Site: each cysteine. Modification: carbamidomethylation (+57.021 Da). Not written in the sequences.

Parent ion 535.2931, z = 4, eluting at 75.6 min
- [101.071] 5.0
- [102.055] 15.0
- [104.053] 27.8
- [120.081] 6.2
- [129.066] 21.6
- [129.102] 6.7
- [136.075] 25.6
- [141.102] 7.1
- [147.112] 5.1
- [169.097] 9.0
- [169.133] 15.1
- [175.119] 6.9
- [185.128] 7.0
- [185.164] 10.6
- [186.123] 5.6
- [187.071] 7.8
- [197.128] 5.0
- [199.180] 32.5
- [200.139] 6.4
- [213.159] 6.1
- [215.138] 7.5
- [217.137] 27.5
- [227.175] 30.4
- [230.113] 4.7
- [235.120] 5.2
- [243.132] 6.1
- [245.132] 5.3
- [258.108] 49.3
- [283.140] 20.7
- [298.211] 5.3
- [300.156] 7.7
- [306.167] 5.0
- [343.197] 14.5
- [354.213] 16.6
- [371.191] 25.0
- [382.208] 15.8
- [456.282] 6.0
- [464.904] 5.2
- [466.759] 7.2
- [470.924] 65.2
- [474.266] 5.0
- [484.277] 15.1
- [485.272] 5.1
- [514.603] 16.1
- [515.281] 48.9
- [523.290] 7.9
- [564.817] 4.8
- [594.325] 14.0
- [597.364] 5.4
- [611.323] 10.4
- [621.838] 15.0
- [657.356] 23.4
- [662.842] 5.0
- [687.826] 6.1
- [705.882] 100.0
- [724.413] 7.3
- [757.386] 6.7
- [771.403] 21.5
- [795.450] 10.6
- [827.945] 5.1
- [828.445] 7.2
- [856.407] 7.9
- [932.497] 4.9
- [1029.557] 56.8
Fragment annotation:
705.882	y13²⁺
470.924	y13³⁺
1029.557	y9
258.108	b3
515.281	y9²⁺
199.180	internal II-CO
227.175	internal II
104.053	immonium M
217.137	internal IM-CO
371.191	b4
657.356	y12²⁺
129.066	b2
771.403	y14²⁺
283.140	internal PAN
514.603	y14³⁺
382.208	internal PANV
169.133	internal VP-CO
484.277	b5
621.838	y11²⁺
102.055	immonium E
343.197	a4
795.450	y7
611.323	y5
169.097	internal PA
187.071	internal GE
300.156	internal GEI
215.138	internal EI-CO
724.413	y6
466.759	y8²⁺
828.445	y15²⁺ 13C
141.102	internal PA-CO
185.128	internal AL
175.119	y1
243.132	internal EI
456.282	a5
597.364	b6
245.132	internal IM
235.120	internal PH
827.945	y15²⁺
306.167	y5²⁺
101.071	a2
197.128	internal VP
474.266	y4
932.497	y8
564.817	y10²⁺
230.113	a3
Leading candidate: AGEIIIMPANVPHALHAVER
Probability: 99%
Other candidates: nothing close
Modified residues: none | Molecular formula: C95H156N28O26S | Theoretical neutral mass: 2137.1466 Da | Share of listed intensity explained: 84% | Neutral mass: 2137.143 Da

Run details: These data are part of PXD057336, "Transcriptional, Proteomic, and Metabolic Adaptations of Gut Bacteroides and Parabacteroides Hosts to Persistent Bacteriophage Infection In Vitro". Proteolysis: trypsin. Measured on Orbitrap Exploris 480 (HCD).